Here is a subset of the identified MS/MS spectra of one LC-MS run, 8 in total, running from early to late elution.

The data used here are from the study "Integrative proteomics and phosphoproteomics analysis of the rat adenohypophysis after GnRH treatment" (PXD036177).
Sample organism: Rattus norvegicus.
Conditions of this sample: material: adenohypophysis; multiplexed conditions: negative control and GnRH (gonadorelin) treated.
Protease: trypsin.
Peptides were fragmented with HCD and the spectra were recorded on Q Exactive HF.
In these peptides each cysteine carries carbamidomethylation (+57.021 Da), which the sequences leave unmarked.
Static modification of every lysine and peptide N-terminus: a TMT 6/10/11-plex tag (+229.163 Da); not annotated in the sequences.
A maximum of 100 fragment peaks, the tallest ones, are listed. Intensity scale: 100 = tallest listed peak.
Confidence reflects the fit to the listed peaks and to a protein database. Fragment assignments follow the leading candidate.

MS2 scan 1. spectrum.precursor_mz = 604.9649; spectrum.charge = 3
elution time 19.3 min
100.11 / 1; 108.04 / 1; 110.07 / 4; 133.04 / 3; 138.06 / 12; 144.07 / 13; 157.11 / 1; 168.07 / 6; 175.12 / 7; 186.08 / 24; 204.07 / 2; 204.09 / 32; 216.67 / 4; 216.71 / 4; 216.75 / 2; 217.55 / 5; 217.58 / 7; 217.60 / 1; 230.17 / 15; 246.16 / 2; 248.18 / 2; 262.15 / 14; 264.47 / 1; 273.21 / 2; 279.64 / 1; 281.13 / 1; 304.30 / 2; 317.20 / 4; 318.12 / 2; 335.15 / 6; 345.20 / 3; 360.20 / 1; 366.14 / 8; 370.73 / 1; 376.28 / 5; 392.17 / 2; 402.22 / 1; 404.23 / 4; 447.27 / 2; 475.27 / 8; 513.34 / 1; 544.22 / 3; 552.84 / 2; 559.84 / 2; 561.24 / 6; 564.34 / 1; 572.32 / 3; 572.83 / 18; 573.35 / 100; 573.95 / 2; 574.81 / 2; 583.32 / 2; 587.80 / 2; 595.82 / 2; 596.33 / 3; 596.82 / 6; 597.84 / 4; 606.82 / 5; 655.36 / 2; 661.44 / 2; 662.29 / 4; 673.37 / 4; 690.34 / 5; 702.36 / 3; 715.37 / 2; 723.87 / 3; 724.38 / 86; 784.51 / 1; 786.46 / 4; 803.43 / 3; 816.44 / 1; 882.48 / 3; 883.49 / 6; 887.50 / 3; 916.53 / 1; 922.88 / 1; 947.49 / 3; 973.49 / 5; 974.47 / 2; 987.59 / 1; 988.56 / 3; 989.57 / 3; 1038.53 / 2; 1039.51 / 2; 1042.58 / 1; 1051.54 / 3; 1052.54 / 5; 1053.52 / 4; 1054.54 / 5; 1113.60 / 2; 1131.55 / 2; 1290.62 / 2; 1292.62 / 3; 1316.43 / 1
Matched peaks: 175.12 y1 +R | 335.15 y2 +C | 561.24 y4 +PE | 281.13 y4 2+ | 662.29 y5 +T | 973.49 y8 +PTI | 1131.55 y10 +SA | 317.20 b1 +S | 404.23 b2 +S | 475.27 b3 +A | 572.32 b4 +P | 673.37 b5 +T | 786.46 b6 +I | 887.50 b7 +T | 1113.60 b9 +PE | 157.11 y1-H2O | 318.12 y2-NH3 | 544.22 y4-NH3 | 655.36 b5-H2O | 447.27 a3 | 138.06 ox HexNAc fragment | 144.07 ox HexNAc fragment | 168.07 ox HexNAc-2H2O | 186.08 ox HexNAc-H2O | 204.09 ox HexNAc | 366.14 ox HexHexNAc | 724.38 Y0 2+ | 133.04 C(cam) immonium | 230.17 intact tag
Peptide matches:
1. SSAPTITPECR, carrying O-linked sugar of composition HexNAc1Hex1 (+365.132 Da) at an undetermined site	good

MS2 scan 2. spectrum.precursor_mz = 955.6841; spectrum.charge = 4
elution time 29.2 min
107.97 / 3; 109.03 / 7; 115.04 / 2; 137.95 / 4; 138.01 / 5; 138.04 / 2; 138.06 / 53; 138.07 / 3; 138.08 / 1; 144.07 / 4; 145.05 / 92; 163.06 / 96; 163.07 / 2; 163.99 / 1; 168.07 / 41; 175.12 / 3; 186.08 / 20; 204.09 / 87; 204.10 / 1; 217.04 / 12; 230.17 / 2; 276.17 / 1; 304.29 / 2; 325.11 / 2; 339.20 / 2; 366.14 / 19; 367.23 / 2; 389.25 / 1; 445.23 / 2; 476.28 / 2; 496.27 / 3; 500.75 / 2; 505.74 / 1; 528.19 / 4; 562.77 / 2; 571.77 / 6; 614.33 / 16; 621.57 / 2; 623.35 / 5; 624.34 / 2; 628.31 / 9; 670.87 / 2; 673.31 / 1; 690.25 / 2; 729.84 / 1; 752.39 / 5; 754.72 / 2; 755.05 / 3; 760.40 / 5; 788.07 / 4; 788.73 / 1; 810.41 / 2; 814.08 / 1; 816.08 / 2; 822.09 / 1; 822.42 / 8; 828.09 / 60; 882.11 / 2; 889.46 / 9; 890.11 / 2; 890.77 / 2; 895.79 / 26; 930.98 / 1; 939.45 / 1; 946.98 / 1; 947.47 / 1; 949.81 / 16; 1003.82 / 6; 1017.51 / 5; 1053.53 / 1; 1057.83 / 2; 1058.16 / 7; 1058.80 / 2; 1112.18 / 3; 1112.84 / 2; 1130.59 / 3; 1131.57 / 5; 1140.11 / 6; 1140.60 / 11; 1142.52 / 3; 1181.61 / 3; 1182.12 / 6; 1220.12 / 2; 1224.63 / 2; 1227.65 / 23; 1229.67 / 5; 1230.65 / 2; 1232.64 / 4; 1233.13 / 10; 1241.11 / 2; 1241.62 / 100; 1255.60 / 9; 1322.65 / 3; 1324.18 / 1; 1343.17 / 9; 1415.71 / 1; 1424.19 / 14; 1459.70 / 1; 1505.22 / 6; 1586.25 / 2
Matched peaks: 175.12 y1 +R | 276.17 y2 +T | 389.25 y3 +L | 476.28 y4 +S | 623.35 y5 +F | 752.39 y6 +E | 889.46 y7 +H | 445.23 y7 2+ | 1017.51 y8 +Q | 1130.59 y9 +I | 1227.65 y10 +P | 614.33 y10 2+ | 670.87 y11 2+ +L | 367.23 b1 +H | 496.27 b2 +E | 939.45 b6 | 500.75 y8-NH3 2+ | 1131.57 b8-H2O | 138.06 ox HexNAc fragment | 144.07 ox HexNAc fragment | 168.07 ox HexNAc-2H2O | 186.08 ox HexNAc-H2O | 204.09 ox HexNAc | 366.14 ox HexHexNAc | 528.19 ox Hex2HexNAc | 760.40 Y0 3+ | 828.09 Y1 3+ | 895.79 Y2 3+ | 949.81 Y3 3+ | 1003.82 Y4 3+ | 1057.83 Y5 3+ | 1241.62 Y1 2+ | 1343.17 Y2 2+ | 1424.19 Y3 2+ | 1505.22 Y4 2+ | 1586.25 Y5 2+ | 339.20 int(PIQ) | 230.17 intact tag | 1058.16 Y5 3+ M+1
Peptide matches:
1. HEN(+1540.53)NTNLPIQHEFSLTR	good
Modified residues: an N-glycan of composition HexNAc2Hex7 on N3
Explained intensity: 61%

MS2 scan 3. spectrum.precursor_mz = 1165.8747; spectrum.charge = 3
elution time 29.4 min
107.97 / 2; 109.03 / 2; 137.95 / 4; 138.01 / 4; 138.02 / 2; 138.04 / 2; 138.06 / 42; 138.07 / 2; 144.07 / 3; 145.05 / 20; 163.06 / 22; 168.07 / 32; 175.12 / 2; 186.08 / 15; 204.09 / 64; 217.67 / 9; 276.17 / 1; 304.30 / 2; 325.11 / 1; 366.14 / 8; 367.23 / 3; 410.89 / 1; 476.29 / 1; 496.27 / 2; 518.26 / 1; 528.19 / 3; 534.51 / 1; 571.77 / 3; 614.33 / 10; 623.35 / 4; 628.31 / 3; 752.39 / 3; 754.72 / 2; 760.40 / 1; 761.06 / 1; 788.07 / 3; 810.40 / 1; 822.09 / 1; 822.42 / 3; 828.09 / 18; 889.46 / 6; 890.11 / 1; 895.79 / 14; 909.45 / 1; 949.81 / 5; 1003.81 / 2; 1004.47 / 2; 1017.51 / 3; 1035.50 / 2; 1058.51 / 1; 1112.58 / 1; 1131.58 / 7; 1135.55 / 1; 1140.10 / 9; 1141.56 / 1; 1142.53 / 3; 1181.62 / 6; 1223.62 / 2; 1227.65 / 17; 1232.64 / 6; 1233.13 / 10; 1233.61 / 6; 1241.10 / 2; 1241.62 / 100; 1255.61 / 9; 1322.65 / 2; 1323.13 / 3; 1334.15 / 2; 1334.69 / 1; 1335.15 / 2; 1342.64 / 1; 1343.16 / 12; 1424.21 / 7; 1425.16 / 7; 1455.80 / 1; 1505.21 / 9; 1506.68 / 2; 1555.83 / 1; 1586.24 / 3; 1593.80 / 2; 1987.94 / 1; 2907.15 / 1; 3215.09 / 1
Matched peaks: 175.12 y1 +R | 276.17 y2 +T | 476.29 y4 +SL | 623.35 y5 +F | 752.39 y6 +E | 889.46 y7 +H | 1017.51 y8 +Q | 1227.65 y10 +PI | 614.33 y10 2+ | 1555.83 y13 +TNL | 367.23 b1 +H | 496.27 b2 +E | 1112.58 y9-H2O | 1035.50 b7-NH3 | 518.26 b7-NH3 2+ | 1131.58 b8-H2O | 138.06 ox HexNAc fragment | 144.07 ox HexNAc fragment | 168.07 ox HexNAc-2H2O | 186.08 ox HexNAc-H2O | 204.09 ox HexNAc | 366.14 ox HexHexNAc | 528.19 ox Hex2HexNAc | 760.40 Y0 3+ | 828.09 Y1 3+ | 895.79 Y2 3+ | 949.81 Y3 3+ | 1003.81 Y4 3+ | 1140.10 Y0 2+ | 1241.62 Y1 2+ | 1343.16 Y2 2+ | 1424.21 Y3 2+ | 1505.21 Y4 2+ | 1586.24 Y5 2+
Peptide matches:
1. HEN(+1216.42)NTNLPIQHEFSLTR	good
Modified residues: an N-glycan of composition HexNAc2Hex5 on N3
Explained intensity: 71%

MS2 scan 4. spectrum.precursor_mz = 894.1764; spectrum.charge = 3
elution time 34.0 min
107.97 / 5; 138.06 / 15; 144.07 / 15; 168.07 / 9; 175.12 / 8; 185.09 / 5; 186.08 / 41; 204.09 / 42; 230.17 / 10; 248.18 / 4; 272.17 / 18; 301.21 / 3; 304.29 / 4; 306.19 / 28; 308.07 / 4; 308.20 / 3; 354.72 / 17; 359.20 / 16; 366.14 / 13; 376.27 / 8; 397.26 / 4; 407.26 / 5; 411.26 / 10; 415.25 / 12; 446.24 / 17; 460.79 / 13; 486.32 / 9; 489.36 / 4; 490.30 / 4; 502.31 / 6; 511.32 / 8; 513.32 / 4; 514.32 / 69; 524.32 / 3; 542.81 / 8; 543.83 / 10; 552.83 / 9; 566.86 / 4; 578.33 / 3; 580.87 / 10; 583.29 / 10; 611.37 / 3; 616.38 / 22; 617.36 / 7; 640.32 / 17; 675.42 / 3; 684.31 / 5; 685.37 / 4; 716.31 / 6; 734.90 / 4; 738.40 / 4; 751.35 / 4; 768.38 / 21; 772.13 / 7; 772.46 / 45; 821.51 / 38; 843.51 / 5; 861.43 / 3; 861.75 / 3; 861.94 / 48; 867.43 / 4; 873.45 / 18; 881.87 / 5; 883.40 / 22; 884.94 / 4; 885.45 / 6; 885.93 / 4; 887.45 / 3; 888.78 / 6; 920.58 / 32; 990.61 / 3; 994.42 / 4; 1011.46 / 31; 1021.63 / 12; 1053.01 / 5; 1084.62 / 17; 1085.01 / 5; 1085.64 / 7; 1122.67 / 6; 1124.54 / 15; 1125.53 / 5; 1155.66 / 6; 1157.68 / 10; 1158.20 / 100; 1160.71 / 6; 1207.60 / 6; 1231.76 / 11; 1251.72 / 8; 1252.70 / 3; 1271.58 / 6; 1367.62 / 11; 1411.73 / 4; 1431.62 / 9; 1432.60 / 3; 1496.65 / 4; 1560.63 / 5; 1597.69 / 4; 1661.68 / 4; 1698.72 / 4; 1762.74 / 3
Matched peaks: 376.27 y1 +K | 489.36 y2 +L | 675.42 y4 +GE | 843.51 y6 +PA | 1084.62 y9 +PSG | 542.81 y9 2+ | 1155.66 y10 +A | 578.33 y10 2+ | 990.61 b4 | 524.32 b5 2+ +G | 1160.71 b6 +I | 580.87 b6 2+ | 1231.76 b7 +A | 616.38 b7 2+ | 1251.72 y11-NH3 | 138.06 ox HexNAc fragment | 144.07 ox HexNAc fragment | 168.07 ox HexNAc-2H2O | 186.08 ox HexNAc-H2O | 204.09 ox HexNAc | 366.14 ox HexHexNAc | 772.46 Y0 3+ | 1158.20 Y0 2+ | 230.17 intact tag
Peptide matches:
1. KFQQGIAPS(+365.13)GPAGELK	good
Modified residues: O-linked sugar of composition HexNAc1Hex1 on S9
Explained intensity: 35%

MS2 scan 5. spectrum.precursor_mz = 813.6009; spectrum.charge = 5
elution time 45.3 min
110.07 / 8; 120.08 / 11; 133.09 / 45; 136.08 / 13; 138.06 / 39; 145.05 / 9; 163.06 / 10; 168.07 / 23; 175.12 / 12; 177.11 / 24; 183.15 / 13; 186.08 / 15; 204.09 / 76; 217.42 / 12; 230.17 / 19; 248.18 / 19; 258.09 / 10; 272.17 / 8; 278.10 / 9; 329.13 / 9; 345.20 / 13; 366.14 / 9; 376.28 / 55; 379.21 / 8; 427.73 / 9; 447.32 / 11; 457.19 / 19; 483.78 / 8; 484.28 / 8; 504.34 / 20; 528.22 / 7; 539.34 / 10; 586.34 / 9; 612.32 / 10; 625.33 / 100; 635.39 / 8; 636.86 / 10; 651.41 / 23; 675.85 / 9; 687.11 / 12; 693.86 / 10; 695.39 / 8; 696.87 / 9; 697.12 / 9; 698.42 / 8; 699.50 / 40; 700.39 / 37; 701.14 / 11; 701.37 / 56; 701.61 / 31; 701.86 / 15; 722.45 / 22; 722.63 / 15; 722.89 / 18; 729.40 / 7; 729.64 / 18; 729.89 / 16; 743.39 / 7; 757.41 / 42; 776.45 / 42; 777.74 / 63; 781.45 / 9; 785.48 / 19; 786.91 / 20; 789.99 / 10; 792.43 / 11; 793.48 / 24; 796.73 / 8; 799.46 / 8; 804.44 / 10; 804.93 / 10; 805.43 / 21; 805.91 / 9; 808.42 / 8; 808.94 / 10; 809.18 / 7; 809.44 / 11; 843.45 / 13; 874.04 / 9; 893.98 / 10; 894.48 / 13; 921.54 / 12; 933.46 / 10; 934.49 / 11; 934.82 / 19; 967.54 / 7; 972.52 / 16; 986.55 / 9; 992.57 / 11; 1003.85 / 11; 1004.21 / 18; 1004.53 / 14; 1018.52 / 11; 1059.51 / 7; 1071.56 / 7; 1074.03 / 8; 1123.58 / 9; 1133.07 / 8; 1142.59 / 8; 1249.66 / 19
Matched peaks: 376.28 y1 +K | 447.32 y2 +A | 635.39 y4 +TS | 986.55 y7 +HDV | 693.86 y11 2+ | 743.39 y12 2+ +V | 786.91 y13 2+ +S | 843.45 y14 2+ +I | 893.98 y15 2+ +T | 345.20 b1 +D | 586.34 b3 +LQ | 757.41 b5 +GN | 967.54 b7 +PI | 138.06 ox HexNAc fragment | 168.07 ox HexNAc-2H2O | 186.08 ox HexNAc-H2O | 204.09 ox HexNAc | 366.14 ox HexHexNAc | 1003.85 Y0 3+ | 1071.56 Y1 3+ | 110.07 H immonium | 230.17 intact tag | 894.48 y15 2+ M+1
Peptide matches:
1. DLQGNPIAN(+1054.37)ATISVDGIDHDVTSAK	good
Modified residues: an N-glycan of composition HexNAc2Hex4 on N9
Explained intensity: 26%

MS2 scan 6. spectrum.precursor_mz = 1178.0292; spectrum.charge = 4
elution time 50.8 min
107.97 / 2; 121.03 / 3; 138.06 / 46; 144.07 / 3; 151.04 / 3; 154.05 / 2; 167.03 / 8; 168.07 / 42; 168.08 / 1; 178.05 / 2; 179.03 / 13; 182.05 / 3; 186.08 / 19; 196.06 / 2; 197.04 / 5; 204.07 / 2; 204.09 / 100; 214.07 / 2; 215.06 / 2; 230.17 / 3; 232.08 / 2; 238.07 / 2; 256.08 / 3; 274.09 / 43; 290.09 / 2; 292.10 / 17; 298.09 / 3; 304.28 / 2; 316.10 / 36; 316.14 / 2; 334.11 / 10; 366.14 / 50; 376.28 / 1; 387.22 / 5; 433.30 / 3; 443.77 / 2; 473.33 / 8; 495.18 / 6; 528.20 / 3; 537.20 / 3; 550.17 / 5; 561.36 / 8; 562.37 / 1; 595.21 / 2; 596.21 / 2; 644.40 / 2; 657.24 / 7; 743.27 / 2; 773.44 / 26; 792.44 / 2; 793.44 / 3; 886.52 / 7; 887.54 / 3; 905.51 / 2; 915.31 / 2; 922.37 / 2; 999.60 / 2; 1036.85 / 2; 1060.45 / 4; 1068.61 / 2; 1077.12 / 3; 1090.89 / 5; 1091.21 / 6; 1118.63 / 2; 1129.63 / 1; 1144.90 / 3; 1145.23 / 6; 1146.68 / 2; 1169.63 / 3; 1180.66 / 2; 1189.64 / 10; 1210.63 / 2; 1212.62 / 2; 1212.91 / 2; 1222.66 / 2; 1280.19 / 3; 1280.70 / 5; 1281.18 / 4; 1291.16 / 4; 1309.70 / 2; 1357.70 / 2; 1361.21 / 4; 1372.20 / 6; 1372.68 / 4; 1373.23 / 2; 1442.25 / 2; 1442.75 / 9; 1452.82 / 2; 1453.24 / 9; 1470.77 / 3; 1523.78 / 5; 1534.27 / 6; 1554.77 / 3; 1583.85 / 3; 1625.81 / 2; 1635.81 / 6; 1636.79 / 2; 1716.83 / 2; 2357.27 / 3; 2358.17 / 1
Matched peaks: 376.28 y1 +K | 433.30 y2 +G | 561.36 y3 +Q | 773.44 y5 +PD | 387.22 y5 2+ | 886.52 y6 +L | 443.77 y6 2+ | 999.60 y7 +I | 1146.68 y8 +F | 793.44 y13-NH3 2+ | 138.06 ox HexNAc fragment | 144.07 ox HexNAc fragment | 168.07 ox HexNAc-2H2O | 186.08 ox HexNAc-H2O | 204.09 ox HexNAc | 366.14 ox HexHexNAc | 528.20 ox Hex2HexNAc | 1077.12 Y0 2+ | 1280.19 Y2 2+ | 1361.21 Y3 2+ | 1442.25 Y4 2+ | 230.17 intact tag | 1280.70 Y2 2+ M+1
Peptide matches:
1. YTGNASALFILPDQGK with an N-glycan of about 2556 Da, composition not settled	good

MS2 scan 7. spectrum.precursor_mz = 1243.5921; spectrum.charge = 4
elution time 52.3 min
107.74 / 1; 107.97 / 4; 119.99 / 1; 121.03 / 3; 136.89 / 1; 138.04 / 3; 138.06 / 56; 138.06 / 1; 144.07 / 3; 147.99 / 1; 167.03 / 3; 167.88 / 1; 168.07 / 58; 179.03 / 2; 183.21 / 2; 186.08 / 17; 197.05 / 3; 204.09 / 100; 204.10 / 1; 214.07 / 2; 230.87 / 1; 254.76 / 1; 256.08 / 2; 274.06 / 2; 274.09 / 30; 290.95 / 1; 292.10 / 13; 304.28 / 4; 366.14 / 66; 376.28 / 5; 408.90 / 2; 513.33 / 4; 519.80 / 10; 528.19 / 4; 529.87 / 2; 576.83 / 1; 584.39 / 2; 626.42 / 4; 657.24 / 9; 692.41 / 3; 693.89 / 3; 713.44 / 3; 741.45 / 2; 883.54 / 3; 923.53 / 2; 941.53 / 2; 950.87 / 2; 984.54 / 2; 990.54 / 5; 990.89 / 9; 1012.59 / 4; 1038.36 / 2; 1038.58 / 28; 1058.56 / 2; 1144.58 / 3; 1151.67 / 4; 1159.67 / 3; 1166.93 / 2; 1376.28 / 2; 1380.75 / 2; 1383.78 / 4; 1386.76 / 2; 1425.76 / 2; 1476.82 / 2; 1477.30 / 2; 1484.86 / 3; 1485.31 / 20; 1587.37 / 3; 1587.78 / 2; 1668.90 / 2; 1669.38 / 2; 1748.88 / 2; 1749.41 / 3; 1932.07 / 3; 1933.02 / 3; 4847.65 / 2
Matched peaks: 376.28 y1 +K | 513.33 y2 +H | 626.42 y3 +I | 741.45 y4 +D | 941.53 y6 +EA | 1038.58 y7 +P | 519.80 y7 2+ | 1151.67 y8 +I | 1380.75 y10 +TQ | 584.39 b3 +QIL | 713.44 b4 +E | 883.54 b6 +GL | 1012.59 b7 +E | 1159.67 b8 +F | 1386.76 b10 +NL | 923.53 y6-H2O | 1476.82 y11-NH3 | 990.54 y15-NH3 2+ | 138.06 ox HexNAc fragment | 144.07 ox HexNAc fragment | 168.07 ox HexNAc-2H2O | 186.08 ox HexNAc-H2O | 204.09 ox HexNAc | 274.09 ox NeuAc-H2O | 292.10 ox NeuAc | 366.14 ox HexHexNAc | 528.19 ox Hex2HexNAc | 657.24 ox HexHexNAcNeuAc | 1383.78 Y0 2+ | 1485.31 Y1 2+ | 1748.88 Y4 2+
Peptide matches:
1. QILEGLEFN(+2204.77)LTQIPEADIHK	good
Modified residues: an N-glycan of composition HexNAc4Hex5NeuAc2 on N9
Explained intensity: 82%

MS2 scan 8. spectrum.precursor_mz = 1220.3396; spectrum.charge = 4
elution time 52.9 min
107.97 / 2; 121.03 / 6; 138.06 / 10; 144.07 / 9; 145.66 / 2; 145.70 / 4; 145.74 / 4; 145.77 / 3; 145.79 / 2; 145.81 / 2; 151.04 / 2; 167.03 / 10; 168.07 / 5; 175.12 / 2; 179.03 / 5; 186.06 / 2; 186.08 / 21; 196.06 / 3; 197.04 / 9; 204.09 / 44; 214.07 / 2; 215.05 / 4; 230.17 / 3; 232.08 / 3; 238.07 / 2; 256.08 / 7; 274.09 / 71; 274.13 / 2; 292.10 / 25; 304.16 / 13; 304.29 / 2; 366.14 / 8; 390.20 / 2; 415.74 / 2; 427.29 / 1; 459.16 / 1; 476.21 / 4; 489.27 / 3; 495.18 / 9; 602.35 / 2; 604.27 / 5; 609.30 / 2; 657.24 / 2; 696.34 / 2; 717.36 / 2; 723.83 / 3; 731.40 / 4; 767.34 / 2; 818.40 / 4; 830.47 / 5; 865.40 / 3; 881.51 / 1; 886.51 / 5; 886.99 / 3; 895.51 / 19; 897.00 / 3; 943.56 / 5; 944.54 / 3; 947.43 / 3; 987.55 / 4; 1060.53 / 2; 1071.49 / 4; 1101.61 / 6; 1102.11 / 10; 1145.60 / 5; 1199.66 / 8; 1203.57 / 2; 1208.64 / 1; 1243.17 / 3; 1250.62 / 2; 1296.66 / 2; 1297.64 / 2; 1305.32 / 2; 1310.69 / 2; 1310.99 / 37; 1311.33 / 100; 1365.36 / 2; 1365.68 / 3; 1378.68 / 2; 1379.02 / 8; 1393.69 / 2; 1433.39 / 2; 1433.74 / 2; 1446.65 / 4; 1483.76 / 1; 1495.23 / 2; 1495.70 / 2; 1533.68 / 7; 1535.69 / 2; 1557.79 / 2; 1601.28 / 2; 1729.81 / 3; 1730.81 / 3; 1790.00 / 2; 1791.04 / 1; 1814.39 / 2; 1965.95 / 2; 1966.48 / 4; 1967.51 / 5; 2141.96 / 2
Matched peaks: 175.12 y1 +R | 304.16 y2 +E | 476.21 y4 +GD | 604.27 y5 +Q | 717.36 y6 +L | 818.40 y7 +T | 947.43 y8 +E | 1060.53 y9 +L | 1446.65 y12 +PEC | 723.83 y12 2+ | 1533.68 y13 +S | 767.34 y13 2+ | 1729.81 y15 +PV | 865.40 y15 2+ | 2141.96 y19 | 1071.49 y19 2+ | 1393.69 y23 2+ | 390.20 b1 +C | 489.27 b2 +V | 602.35 b3 +L | 731.40 b4 +E | 830.47 b5 +V | 943.56 b6 +I | 1145.60 b8 +SD | 1790.00 b12 | 895.51 b12 2+ | 987.55 b14 2+ +PS | 1101.61 b16 2+ +PM | 1199.66 b18 2+ +PV | 1243.17 b19 2+ +S | 1814.39 b29 2+ | 886.51 b12-H2O 2+ | 886.99 b12-NH3 2+ | 1483.76 b23-H2O 2+ | 138.06 ox HexNAc fragment | 144.07 ox HexNAc fragment | 168.07 ox HexNAc-2H2O | 186.08 ox HexNAc-H2O | 204.09 ox HexNAc | 274.09 ox NeuAc-H2O | 292.10 ox NeuAc | 366.14 ox HexHexNAc | 657.24 ox HexHexNAcNeuAc | 1310.99 Y0 3+ | 1378.68 Y1 3+ | 609.30 int(PSPMPV) | 230.17 intact tag | 1102.11 b16 2+ M+1 | 1311.33 Y0 3+ M+1 | 1379.02 Y1 3+ M+1 | 1730.81 y15 M+1
Peptide matches:
1. CVLEVISDSLSKPSPMPVSPECLETLQGDER with O-linked sugar of composition HexNAc1Hex1NeuAc2 (+947.323 Da); the site is not settled	good